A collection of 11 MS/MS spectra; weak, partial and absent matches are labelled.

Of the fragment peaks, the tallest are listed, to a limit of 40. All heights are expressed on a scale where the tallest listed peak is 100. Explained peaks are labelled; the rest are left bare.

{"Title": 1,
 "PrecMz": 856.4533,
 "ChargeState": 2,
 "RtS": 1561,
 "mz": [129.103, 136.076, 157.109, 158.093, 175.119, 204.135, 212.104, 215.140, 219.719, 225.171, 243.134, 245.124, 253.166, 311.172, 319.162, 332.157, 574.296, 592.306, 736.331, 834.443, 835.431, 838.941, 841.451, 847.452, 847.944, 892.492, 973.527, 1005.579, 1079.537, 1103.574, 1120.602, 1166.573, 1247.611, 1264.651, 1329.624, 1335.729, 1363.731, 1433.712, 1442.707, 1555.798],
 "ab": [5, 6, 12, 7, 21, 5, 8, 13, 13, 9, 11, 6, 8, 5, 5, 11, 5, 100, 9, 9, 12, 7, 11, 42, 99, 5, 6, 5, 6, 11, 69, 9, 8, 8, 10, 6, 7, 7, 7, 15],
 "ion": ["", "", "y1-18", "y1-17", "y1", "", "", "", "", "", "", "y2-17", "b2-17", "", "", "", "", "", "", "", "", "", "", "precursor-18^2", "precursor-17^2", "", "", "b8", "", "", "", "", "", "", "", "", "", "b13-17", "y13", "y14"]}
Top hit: RLS(fo)PNRRPTAGDTSR (prob. 10%); or RLSPNRRPTAGDT(fo)SR (prob. 10%); or RLSPNRRPT(fo)AGDTSR (prob. 10%)

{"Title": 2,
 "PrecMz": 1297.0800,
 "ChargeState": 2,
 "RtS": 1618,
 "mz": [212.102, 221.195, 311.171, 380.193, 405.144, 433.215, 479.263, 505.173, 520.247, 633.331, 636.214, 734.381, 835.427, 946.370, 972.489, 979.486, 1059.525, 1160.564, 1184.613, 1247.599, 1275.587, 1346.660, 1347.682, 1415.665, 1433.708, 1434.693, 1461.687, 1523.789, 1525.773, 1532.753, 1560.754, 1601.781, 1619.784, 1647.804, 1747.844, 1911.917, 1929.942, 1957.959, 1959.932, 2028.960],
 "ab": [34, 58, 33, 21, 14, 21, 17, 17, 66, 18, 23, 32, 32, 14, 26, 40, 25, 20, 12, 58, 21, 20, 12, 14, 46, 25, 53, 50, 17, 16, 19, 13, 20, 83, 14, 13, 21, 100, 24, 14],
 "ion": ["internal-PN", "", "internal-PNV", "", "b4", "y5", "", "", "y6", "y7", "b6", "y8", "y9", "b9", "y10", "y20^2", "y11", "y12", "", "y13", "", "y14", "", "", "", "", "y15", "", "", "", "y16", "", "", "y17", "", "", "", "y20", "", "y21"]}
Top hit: MSGEC(cam)APNVSVS(fo)VSTSHTTISGGGSR (prob. 60%); or MSGEC(cam)APNVS(fo)VSVSTSHTTISGGGSR (prob. 25%)

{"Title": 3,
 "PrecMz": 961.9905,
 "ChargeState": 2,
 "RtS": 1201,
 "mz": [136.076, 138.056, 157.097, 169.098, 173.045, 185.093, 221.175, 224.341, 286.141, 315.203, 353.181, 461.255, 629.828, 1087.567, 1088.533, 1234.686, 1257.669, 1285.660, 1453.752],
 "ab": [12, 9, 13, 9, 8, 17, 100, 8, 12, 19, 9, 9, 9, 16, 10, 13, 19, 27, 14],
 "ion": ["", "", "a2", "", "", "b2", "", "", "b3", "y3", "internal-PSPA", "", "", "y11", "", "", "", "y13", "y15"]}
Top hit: SPTPSPAPTPAVSTS(fo)TTPAK (prob. 10%); or SPTPSPAPTPAVS(fo)TSTTPAK (prob. 10%); or SPTPSPAPTPAVSTSTT(fo)PAK (prob. 5%); or SPTPSPAPTPAVSTST(fo)TPAK (prob. 5%)

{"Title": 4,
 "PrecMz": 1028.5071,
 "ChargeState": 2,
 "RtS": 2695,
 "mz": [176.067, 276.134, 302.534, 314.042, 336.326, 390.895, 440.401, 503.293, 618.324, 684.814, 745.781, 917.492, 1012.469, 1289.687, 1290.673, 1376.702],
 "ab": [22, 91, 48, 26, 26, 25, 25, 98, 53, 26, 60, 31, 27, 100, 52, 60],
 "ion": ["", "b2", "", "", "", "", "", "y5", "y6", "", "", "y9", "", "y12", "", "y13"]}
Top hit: FQMSWSPQFLSVN(deam)GLASR (prob. 90%)

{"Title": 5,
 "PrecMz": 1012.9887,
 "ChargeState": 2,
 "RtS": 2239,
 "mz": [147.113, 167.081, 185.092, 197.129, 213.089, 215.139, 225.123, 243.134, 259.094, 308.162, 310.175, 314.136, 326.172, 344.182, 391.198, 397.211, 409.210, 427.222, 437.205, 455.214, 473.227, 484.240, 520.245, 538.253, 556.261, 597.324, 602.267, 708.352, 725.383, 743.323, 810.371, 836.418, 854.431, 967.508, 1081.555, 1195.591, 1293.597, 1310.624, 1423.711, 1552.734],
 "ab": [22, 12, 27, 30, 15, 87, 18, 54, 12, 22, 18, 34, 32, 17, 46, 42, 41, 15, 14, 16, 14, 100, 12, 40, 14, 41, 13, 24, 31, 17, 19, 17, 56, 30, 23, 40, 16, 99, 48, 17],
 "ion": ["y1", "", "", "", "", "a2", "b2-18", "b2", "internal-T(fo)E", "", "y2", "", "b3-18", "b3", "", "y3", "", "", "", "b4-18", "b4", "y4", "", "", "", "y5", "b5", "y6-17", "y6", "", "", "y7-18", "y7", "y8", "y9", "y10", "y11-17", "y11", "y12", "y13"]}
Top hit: ELTT(fo)EIDNNIEQISSYK (prob. 90%)

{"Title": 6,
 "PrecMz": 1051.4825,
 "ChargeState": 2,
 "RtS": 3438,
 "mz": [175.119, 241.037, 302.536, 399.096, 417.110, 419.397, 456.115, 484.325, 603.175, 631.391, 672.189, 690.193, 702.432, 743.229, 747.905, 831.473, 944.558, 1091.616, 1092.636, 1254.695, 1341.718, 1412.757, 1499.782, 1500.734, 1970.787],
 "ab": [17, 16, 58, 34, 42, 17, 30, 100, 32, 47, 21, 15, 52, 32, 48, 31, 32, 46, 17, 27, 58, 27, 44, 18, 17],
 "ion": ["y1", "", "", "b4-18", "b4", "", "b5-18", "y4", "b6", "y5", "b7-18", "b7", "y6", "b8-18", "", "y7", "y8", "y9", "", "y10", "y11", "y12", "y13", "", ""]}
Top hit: C(pyrocam)EGSGESASYFLEAFPVLR (prob. 70%)

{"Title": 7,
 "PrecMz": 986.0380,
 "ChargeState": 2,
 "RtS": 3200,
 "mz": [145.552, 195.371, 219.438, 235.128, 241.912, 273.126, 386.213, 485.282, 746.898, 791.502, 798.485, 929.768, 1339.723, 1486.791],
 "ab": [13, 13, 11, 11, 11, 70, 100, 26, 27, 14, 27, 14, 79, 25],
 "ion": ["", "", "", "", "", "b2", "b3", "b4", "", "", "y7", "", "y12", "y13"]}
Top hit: (fo)-IMLVFPEDVTPQVLVSR (prob. 40%)

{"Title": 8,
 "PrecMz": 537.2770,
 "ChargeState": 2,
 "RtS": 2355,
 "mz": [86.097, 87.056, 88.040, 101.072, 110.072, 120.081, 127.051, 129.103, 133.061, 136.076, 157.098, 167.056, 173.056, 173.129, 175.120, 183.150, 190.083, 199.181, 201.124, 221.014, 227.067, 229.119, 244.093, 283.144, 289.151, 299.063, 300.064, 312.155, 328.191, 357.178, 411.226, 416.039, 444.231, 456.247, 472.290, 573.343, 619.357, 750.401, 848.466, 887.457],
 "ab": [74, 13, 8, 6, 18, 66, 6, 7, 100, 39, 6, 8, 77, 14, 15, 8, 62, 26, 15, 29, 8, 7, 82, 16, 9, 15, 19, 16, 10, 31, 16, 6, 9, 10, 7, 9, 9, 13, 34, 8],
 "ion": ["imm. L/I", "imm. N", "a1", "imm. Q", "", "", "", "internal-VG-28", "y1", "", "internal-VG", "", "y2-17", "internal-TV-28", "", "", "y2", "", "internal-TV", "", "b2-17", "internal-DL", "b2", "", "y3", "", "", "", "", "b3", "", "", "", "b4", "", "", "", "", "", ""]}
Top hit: DQIVDLTVGN (prob. 99%)

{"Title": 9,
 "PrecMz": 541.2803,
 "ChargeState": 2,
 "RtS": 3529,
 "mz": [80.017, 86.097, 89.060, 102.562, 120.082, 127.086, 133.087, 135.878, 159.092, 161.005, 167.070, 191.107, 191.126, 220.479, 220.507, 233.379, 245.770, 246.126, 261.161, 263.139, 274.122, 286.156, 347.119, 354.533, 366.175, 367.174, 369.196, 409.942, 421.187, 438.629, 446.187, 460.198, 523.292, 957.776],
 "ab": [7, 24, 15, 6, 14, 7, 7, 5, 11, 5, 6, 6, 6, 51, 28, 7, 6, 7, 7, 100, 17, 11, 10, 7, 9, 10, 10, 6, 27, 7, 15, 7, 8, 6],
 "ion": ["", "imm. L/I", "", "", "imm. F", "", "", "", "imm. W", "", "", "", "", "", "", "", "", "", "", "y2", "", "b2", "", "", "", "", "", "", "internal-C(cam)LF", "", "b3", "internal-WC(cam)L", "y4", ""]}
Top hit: VWC(cam)LFLPF (prob. 95%)

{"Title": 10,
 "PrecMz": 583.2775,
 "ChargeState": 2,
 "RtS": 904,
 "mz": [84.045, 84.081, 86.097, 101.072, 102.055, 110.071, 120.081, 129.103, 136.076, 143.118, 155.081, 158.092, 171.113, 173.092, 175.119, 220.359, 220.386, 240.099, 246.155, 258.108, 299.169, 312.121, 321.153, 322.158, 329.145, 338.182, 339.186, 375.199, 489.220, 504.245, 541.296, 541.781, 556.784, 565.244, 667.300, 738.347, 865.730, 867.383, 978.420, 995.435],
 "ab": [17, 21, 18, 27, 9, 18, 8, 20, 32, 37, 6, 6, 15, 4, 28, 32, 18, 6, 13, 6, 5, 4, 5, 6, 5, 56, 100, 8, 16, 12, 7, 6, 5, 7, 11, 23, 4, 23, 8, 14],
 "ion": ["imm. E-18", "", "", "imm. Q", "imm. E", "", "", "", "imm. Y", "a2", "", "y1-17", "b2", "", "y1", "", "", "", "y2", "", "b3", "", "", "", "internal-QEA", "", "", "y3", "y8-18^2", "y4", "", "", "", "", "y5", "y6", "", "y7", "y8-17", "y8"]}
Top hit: AVQEAYEEAR (prob. 99%)

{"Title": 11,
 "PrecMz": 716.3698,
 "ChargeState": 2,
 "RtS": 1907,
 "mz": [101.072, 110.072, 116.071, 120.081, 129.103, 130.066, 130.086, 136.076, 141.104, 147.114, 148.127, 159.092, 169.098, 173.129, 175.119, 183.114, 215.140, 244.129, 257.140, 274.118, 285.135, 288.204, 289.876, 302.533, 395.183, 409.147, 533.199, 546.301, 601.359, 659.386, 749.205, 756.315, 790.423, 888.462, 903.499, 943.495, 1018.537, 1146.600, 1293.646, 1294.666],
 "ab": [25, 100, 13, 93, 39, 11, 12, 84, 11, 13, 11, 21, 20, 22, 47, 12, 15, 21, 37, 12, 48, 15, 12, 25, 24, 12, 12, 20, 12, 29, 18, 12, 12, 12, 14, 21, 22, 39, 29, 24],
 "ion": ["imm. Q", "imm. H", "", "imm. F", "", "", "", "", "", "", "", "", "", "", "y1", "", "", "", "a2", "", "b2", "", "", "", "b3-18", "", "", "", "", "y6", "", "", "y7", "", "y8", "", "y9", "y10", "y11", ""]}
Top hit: HFQDLMQAVVSR via the M+1 peak (prob. 99%)

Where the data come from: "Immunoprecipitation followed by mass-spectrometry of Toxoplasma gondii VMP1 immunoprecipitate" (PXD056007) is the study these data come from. The origin of the sample is Toxoplasma gondii RH. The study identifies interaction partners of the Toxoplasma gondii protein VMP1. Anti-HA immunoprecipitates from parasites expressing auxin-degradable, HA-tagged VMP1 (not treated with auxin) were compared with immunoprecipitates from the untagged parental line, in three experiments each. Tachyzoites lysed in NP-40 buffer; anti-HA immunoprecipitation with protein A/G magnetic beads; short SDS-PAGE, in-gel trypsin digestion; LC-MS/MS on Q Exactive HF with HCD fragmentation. Protease: trypsin. Acquisition: HCD on Q Exactive HF.